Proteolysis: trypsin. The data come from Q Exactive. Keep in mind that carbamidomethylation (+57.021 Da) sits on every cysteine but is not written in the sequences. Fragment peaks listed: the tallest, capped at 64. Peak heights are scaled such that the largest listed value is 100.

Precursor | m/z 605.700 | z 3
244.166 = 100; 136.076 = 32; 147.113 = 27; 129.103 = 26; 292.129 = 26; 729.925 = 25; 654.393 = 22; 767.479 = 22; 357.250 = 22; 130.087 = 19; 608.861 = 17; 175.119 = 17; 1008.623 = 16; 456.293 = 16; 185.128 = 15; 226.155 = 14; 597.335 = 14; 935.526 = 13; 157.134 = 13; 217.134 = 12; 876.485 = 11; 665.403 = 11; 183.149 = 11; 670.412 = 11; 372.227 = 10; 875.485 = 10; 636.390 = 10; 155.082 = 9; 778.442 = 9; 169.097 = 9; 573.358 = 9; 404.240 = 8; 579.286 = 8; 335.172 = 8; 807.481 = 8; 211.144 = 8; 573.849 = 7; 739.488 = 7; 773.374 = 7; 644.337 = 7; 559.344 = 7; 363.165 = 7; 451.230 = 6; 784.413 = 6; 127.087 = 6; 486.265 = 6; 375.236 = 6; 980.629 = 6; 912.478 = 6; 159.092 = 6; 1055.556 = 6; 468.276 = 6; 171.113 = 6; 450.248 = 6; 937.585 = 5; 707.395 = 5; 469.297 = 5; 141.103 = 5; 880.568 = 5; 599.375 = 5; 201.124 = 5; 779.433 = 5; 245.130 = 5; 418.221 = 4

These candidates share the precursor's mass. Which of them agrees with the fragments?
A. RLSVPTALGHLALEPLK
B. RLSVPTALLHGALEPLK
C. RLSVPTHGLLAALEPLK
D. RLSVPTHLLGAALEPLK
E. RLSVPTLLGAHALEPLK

Final answer: E, RLSVPTLLGAHALEPLK.

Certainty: 99%
Peaks accounted for: 147.113 y1, 357.250 y3, 599.375 y5, 670.412 y6, 807.481 y7, 404.240 y7(2+), 935.526 y9, 456.293 b4, 654.393 b6, 767.479 b7, 880.568 b8, 937.585 b9, 469.297 b9(2+), 1008.623 b10, 608.861 b12(2+), 665.403 b13(2+), 729.925 b14(2+), 778.442 b15(2+), 129.103 y1-H2O, 130.087 y1-NH3, 127.087 b2-NH3(2+), 636.390 b6-H2O, 375.236 b7-H2O(2+), 739.488 a7, 980.629 a10, 451.230 int HALE